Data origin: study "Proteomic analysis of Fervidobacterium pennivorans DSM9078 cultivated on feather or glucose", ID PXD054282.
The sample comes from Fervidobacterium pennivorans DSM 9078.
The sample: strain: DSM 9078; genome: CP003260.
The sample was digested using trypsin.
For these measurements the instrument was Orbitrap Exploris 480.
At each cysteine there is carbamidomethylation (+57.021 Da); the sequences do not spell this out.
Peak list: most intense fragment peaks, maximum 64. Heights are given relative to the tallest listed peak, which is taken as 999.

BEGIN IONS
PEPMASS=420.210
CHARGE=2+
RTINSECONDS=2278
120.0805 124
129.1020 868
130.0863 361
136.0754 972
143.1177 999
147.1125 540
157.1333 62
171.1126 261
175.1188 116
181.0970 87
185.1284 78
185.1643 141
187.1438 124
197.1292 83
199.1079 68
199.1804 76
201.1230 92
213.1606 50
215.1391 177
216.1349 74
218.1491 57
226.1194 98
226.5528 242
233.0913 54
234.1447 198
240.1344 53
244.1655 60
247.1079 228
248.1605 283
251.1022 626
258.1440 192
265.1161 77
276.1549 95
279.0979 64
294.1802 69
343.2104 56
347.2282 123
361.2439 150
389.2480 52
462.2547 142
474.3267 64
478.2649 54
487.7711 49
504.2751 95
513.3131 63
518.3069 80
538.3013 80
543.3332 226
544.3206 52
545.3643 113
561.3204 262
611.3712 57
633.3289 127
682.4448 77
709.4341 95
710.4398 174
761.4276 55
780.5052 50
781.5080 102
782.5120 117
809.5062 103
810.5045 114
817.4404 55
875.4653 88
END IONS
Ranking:
* DYVDLSK: 0.99
Modified residues: none; Formula: C37H58N8O14; Theoretical neutral mass: 838.4072 Da; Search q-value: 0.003; Organism: Fervidobacterium pennivorans; Observed mass: 838.405 Da; Order not fixed by the main ion series: D1-Y2
Labelled peaks:
- imm Y, 136.08
- y1-H2O, 129.10
- a2, 251.10
- y1, 147.11
- y1-NH3, 130.09
- y5, 561.32
- y2, 234.14
- y4, 462.25
- y3, 347.23
- y2-H2O, 216.13
- b2, 279.10